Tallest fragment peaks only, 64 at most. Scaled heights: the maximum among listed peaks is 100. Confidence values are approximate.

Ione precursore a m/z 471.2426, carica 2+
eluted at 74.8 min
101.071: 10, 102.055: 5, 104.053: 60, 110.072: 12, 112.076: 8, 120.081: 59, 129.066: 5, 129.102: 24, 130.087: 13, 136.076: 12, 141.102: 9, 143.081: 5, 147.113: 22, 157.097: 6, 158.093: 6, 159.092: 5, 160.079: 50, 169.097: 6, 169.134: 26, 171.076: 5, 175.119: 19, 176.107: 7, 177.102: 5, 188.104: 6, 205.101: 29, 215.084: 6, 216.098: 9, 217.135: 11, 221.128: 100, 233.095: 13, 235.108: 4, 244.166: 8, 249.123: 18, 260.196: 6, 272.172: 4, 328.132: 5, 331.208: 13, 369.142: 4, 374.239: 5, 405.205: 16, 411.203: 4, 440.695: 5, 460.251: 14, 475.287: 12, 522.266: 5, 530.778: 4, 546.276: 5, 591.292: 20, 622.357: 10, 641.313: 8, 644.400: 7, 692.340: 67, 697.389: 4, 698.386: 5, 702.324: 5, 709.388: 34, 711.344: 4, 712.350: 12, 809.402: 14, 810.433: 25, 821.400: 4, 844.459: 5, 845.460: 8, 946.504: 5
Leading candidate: MTSFTNLK, 0.99
Calculated mass: 940.4688 Da
Mass error: +2.0 ppm
Explained intensity: 34%
Cleavages seen: 7 of 7
Taxon: Homo sapiens
Residues whose order the peaks leave open: none
Peak assignments: 147.113: y1, 260.196: y2, 374.239: y3, 475.287: y4, 622.357: y5, 709.388: y6, 810.433: y7, 233.095: b2, 129.102: y1-H2O, 130.087: y1-NH3, 215.084: b2-H2O, 205.101: a2, 104.053: immonium M, 120.081: immonium F

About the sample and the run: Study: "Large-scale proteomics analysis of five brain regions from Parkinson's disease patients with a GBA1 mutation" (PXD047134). organism=Homo sapiens. Sample conditions: material: brain tissue; clinical group: idiopathic Parkinson's disease. Peptides were produced with trypsin as the protease. Fragment spectra were generated by HCD and measured on Q Exactive HF.